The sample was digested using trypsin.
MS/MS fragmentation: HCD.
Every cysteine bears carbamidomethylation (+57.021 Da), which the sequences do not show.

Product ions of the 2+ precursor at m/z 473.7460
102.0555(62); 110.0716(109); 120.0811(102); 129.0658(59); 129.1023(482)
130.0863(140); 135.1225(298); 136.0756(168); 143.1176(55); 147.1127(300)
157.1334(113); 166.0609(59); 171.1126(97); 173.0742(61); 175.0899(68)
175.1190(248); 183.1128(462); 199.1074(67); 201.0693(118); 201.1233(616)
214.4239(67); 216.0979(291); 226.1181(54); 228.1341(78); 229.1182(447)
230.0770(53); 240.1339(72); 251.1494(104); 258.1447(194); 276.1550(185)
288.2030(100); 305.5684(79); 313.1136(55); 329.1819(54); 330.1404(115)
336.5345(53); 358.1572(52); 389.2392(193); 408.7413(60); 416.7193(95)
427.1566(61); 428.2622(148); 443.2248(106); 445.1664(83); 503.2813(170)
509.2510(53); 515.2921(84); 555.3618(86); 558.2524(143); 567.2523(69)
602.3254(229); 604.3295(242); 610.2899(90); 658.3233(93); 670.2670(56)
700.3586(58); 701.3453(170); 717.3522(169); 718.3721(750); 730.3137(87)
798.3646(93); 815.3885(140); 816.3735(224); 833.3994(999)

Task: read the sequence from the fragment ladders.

Precursor m/z 473.7460, charge 2+, neutral mass 945.477 Da.

y ladder, starting at 19.018 for water plus a proton, read from the C-terminus:
y1 147.1127: +128.0949 = K
y2 276.1550: +129.0423 = E
y3 389.2392: +113.0842 = L/I
y4 503.2813: +114.0421 = N
y5 604.3295: +101.0482 = T
y6 718.3721: +114.0426 = N
y7 833.3994: +115.0273 = D
What remains between the final y ion and the whole peptide (MH+)? 113.09 = L/I

We read the b series from the N-terminus, starting from a proton (1.007):
b2 229.1182: +228.1109 = perhaps D + L/I, or E + V, or M + P (order unknown)
b ion 558.2524: +329.1342 = an open gap
Last b ion to whole peptide (MH+, less water): 370.22 = an open gap

The matched sequence, LDNTNLEK, has a theoretical mass of 945.477 Da. Caveat: nothing in these steps tells L from I.

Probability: 0.99
Fragment annotation: y7 (833.3994), y6 (718.3721), a2 (201.1233), y1-18 (129.1023), b2 (229.1182), y1 (147.1127), int NT (216.0979), y5 (604.3295), y7-17 (816.3735), y2-18 (258.1447), y3 (389.2392), y2 (276.1550), y6-17 (701.3453), y4 (503.2813), b5 (558.2524), y7-18 (815.3885), y1-17 (130.0863), int NTN (330.1404), int NTNL (443.2248), int DNTN (445.1664), int NL (228.1341), immonium E (102.0555), y6-18 (700.3586), int TNL (329.1819), int DN (230.0770)